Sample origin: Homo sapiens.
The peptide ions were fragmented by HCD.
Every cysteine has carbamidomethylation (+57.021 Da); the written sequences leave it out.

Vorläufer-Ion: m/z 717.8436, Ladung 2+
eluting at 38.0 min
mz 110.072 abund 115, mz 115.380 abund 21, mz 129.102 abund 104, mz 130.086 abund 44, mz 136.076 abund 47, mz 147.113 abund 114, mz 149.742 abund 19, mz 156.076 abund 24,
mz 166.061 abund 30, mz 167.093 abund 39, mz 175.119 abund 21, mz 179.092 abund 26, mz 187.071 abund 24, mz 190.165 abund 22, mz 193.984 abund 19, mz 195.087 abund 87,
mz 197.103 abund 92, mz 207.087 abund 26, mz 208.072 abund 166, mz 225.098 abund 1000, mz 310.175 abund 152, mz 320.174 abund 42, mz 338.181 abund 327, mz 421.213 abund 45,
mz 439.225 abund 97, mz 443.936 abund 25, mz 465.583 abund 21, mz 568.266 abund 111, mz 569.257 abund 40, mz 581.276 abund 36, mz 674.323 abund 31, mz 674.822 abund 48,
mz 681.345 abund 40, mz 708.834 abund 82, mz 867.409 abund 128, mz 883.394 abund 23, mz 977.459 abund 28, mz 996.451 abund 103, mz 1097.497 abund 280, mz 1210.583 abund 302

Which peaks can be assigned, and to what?
110.072 = imm H, 129.102 = y1-H2O, 130.086 = y1-NH3, 136.076 = imm Y, 147.113 = y1, 187.071 = internal EG, 197.103 = a2, 207.087 = b2-H2O, 225.098 = b2, 310.175 = y2, 320.174 = b3-H2O, 338.181 = b3, 421.213 = b4-H2O, 439.225 = b4, 568.266 = b5, 674.323 = y11^2, 674.822 = y11^2 M+1, 681.345 = y5, 708.834 = precursor-H2O^2, 867.409 = b8, 996.451 = b9, 1097.497 = y9, 1210.583 = y10

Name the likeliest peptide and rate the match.
SHLTEGELEEYK, secure, 99%

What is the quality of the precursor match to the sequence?
From the calculated m/z, 717.8410, an error of +3.6 ppm follows.